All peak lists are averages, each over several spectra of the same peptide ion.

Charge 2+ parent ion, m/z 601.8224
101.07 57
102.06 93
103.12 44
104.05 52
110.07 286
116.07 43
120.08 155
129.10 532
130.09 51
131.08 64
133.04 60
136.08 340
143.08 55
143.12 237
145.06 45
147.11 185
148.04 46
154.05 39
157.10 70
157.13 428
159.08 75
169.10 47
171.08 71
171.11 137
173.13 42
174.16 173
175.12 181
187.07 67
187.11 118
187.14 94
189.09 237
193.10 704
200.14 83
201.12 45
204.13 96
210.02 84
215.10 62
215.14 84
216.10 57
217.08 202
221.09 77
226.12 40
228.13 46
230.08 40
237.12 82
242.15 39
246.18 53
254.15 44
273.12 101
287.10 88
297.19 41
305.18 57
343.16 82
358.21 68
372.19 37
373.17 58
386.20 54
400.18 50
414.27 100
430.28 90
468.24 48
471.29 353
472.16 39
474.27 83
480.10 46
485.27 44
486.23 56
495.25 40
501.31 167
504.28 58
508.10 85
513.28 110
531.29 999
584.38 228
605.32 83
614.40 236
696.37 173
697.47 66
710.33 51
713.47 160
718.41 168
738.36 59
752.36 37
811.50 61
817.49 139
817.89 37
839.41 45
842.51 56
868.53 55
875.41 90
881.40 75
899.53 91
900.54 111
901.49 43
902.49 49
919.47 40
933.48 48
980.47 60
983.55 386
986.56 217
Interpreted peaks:
175.12 y1 +R
430.28 y4 +AAI
501.31 y5 +A
614.40 y6 +L
713.47 y7 +V
842.51 y8 +E
899.53 y9 +G
986.56 y10 +S
217.08 b2 +SE
485.27 y10-NH3++
472.16 b5-H2O
189.09 a2
102.06 immonium E
First choice: SESGEVLAAAIR
Reliability: 90%
Calculated mass: 1201.6303 Da
Share of listed intensity explained: 15%
Cleavages seen: 8 of 11
Taxon: Escherichia coli
Order not fixed by the main ion series: S1-E2, A9-I11

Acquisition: Organism: Escherichia coli. Spectra were acquired by HCD fragmentation.